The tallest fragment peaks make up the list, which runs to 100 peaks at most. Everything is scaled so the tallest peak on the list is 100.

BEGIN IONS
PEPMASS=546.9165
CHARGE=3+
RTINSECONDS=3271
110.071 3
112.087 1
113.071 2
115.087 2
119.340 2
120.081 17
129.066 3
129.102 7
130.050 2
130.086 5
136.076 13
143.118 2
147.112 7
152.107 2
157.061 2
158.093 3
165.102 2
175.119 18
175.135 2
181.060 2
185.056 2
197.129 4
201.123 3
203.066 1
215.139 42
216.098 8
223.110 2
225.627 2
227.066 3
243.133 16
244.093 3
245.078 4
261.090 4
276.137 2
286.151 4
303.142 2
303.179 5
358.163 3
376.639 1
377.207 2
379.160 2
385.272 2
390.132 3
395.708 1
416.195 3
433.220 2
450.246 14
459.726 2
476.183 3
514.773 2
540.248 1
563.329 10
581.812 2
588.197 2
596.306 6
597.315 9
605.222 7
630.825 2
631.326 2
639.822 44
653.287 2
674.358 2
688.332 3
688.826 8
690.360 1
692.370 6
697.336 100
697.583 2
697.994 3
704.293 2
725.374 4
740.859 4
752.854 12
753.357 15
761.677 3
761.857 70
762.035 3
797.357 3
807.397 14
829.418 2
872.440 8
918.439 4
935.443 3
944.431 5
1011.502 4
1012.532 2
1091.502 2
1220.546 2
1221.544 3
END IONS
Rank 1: SQMEEVQDELFQR
Conf.: 99%
Modified residues: none
Elemental formula: C68H107N19O26S
Calculated monoisotopic mass: 1637.7355 Da
Matched intensity: 21%
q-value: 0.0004
Species: Mus musculus
Precursor neutral mass: 1637.728 Da
Peak annotations: 112.087 immonium R-NH3; 120.081 immonium F; 158.093 y1-NH3; 175.119 y1; 216.098 b2; 225.627 y3++; 286.151 y2-NH3; 303.179 y2; 358.163 internal-EEV; 390.132 internal-MEE; 433.220 y3-NH3; 450.246 y3; 459.726 y7-NH3++; 476.183 b4; 563.329 y4; 588.197 b5-NH3; 605.222 b5; 674.358 y5-H2O; 692.370 y5; 704.293 b6; 807.397 y6; 918.439 y7-NH3

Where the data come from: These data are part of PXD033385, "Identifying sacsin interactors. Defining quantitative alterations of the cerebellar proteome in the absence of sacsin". Species listed for the study: Homo sapiens and Mus musculus. Experimental condition: strain: C57BL/6; material: cerebellum; genotype: Sacs knockout; extract: whole tissue lysate (8 M urea); method: Orbitrap Exploris 480. Enzyme: trypsin. Peptides were fragmented with HCD.